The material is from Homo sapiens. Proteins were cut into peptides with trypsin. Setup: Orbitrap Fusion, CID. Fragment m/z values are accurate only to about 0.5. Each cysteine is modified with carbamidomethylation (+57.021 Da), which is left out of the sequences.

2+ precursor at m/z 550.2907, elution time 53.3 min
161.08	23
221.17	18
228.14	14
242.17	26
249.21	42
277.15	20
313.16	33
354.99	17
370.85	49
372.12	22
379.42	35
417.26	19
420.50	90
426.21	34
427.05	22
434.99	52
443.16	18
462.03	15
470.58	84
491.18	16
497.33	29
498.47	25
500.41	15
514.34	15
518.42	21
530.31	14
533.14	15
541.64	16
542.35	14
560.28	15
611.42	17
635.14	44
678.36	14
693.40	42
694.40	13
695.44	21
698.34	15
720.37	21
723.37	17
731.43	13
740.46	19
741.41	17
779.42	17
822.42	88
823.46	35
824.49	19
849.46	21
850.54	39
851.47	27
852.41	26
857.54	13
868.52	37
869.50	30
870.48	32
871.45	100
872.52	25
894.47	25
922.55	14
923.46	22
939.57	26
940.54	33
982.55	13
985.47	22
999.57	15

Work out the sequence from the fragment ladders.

The precursor ion at m/z 550.2907 carries charge 2+, so its neutral mass is 1098.567 Da.

b ions, from the N-terminus, starting at a proton (1.007):
b2 242.17: +241.16 = a gap that could be K/Q + L/I
b3 313.16: +70.99 = A
b4 426.21: +113.05 = L/I
b5 497.33: +71.12 = A
b6 611.42: +114.09 = N
b7 740.46: +129.04 = E
b8 868.52: +128.06 = K/Q
b9 939.57: +71.05 = A
How far from the last b ion to MH+ minus water? 141.99 = a mass that would fit A + A

From these steps alone: <gap 241.16>ALANE(K/Q)A<gap 141.99>. L stands for leucine or isoleucine, which have the same mass.

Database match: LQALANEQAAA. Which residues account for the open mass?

241.16: LQ, 241.143 by calculation
141.99: AA, 142.074 by calculation
Its calculated mass is 1098.567 Da, and the precursor gives 1098.567.

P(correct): 99%
Explained peaks: y2 = 161.08; b2 = 242.17; b3 = 313.16; b4 = 426.21; b5 = 497.33; b6 = 611.42; b7 = 740.46; b8 = 868.52; b9 = 939.57; b7-NH3 = 723.37; b9-NH3 = 922.55; a10 = 982.55